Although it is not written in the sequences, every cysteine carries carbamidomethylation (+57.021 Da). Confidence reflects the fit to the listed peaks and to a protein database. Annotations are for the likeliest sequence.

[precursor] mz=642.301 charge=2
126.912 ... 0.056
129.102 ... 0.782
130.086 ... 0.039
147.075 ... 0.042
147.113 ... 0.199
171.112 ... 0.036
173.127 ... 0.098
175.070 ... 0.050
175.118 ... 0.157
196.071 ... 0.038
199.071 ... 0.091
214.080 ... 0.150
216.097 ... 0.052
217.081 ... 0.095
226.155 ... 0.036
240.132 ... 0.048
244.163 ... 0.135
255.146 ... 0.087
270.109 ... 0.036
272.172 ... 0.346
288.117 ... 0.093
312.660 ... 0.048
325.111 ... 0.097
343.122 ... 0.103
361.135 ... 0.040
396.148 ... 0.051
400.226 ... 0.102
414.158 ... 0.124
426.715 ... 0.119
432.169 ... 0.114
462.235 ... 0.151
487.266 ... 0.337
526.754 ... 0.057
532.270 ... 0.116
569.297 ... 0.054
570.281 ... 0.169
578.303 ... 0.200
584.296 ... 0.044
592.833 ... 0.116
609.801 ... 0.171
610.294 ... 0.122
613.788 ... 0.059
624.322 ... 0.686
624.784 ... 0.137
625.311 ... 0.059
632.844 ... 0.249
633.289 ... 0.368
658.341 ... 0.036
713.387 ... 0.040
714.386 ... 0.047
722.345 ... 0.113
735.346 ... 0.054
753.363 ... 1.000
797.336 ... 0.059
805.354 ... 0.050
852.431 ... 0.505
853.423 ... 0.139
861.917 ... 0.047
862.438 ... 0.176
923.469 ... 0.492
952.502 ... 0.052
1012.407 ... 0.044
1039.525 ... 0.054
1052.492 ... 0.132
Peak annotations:
ion	m/z
y(1)	175.118
y(2)	272.172
y(3)	400.226
y(4)	487.266
y(5)	624.322
y(6)	753.363
y(7)	852.431
y(7)++	426.715
y(8)	923.469
y(8)++	462.235
y(9)	1052.492
y(9)++	526.754
y(10)++	570.281
y(11)++	613.788
b(4)	361.135
b(5)	432.169
b(8)	797.336
y(2)-NH3	255.146
y(6)-H2O	735.346
b(3)-H2O	214.080
b(4)-H2O	343.122
b(5)-H2O	414.158
precursor-H2O++	633.289
int. SS-CO	147.075
int. AV	171.112
int. SS	175.070
int. SE-H2O	199.071
int. SQ	216.097
int. SE	217.081
int. SEA-H2O	270.109
int. SEA	288.117
Proposed sequence: GSSEAVEHSQPR [confident]
PTMs: none | Explained intensity: 62%

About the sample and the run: Digestion enzyme: trypsin. Tandem mass spectra were obtained by HCD.